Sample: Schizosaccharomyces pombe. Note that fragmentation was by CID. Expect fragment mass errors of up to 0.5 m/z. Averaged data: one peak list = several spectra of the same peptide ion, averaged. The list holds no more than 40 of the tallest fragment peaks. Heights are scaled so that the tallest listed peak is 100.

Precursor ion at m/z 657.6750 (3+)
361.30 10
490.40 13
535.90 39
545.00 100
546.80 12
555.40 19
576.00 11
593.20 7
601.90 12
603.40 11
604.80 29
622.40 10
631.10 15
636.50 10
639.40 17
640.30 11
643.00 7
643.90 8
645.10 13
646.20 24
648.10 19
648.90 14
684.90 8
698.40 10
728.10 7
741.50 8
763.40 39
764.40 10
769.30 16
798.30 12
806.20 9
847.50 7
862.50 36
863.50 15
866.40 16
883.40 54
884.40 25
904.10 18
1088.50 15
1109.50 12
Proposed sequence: IPEVSTAANPEVC(cam)LETLK
P(correct): 90%
Formula: C85H143N21O30S | Source protein: Elongation factor 3 (tef3, O94489)
Peaks accounted for: 545.00: y9++, 883.40: b9+, 535.90: y9-H2O++, 763.40: y6+, 862.50: y7+, 604.80: b12++, 884.40: b9+ isotope, 555.40: b11++, 904.10: b17-H2O++, 866.40: b9-NH3+, 769.30: b8+, 1088.50: y9+, 863.50: y7+ isotope, 1109.50: b11+, 601.90: y10++, 603.40: y5+, 764.40: y6+ isotope, 698.40: b7+, 361.30: y3+, 741.50: b14++, 684.90: b13++, 847.50: b16-H2O++